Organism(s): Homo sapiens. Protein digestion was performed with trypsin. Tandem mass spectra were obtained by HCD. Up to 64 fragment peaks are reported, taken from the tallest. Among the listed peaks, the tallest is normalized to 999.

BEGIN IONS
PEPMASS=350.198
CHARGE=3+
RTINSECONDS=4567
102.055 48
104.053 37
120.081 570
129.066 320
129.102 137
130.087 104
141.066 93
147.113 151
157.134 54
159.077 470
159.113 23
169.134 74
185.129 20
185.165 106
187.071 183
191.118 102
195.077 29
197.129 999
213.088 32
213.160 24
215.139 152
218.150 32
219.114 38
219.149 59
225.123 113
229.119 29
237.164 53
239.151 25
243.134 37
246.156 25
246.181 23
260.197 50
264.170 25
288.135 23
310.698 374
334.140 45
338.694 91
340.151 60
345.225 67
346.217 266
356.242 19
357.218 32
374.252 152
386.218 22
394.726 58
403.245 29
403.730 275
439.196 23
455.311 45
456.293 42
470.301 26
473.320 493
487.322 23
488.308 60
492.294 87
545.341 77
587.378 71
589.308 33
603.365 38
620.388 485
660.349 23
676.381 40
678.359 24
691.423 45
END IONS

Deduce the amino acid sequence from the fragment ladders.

At charge 3+, a precursor m/z of 350.198 gives a neutral mass of 1047.572 Da.

y series | from C-terminus | start H2O + H+ (19.018):
y1 147.113: +128.095 = K
y2 218.150: +71.037 = A
y3 374.252: +156.102 = R
y4 473.320: +99.068 = V
y5 620.388: +147.068 = F
y6 691.423: +71.035 = A
Delta (MH+ - last y): 357.16 = a gap, left open

So far the sequence reads [gap 357.16]AFVRAK, with masses in place of the unread parts.

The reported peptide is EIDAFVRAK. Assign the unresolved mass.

357.16: EID, 357.154 by calculation
Peptide mass: 1047.571 Da (calculated).

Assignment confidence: secure
Assignments: a1 at 102.055, imm(F) at 120.081, y1-H2O at 129.102, y1-NH3 at 130.087, y1 at 147.113, int DA-CO at 159.077, int DA at 187.071, int AF-CO at 191.118, a2 at 215.139, y2 at 218.150, int AF at 219.114, b2-H2O at 225.123, int ID at 229.119, y4 2+ at 237.164, b2 at 243.134, y5 2+ at 310.698, int DAF at 334.140, b3-H2O at 340.151, y6 2+ at 346.217, y3-H2O at 356.242, y3 at 374.252, y7-H2O 2+ at 394.726, int FVR at 403.245, y7 2+ at 403.730, y4-H2O at 455.311, y4-NH3 at 456.293, y4 at 473.320, y5-NH3 at 603.365, y5 at 620.388, y6 at 691.423